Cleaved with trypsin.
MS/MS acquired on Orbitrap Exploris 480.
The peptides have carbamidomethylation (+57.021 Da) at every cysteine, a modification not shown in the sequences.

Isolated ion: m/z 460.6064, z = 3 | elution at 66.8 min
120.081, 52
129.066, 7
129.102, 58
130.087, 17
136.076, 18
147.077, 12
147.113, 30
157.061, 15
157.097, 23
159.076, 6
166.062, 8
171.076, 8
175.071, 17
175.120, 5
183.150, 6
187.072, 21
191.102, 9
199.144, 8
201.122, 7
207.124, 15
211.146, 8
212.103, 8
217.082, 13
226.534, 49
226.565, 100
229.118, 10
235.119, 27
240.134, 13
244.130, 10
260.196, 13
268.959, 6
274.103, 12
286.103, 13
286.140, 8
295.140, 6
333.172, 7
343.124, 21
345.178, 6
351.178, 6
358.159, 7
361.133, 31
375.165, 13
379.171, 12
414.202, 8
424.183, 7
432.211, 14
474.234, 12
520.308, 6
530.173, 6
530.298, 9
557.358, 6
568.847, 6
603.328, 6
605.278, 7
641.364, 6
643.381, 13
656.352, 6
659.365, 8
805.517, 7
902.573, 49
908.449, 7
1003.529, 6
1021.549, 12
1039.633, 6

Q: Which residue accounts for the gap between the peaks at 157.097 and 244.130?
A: The step is 87.033; serine (S) has residue mass 87.032 and matches it.

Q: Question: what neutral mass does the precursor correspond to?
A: Mass (neutral) 1378.797 Da, computed as (m/z − 1.00728) × 3.

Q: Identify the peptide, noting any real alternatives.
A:
1. VGSPHPLFTALIK | confident, 99%

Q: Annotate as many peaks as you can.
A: 120.081 [immonium F] | 129.102 [a2] | 130.087 [y1-NH3] | 147.113 [y1] | 157.097 [b2] | 244.130 [b3] | 260.196 [y2] | 379.171 [GSPH internal] | 520.308 [y9(2+)] | 530.298 [PLFTA internal] | 568.847 [y10(2+)] | 643.381 [PLFTAL internal] | 805.517 [y7] | 902.573 [y8] | 1039.633 [y9]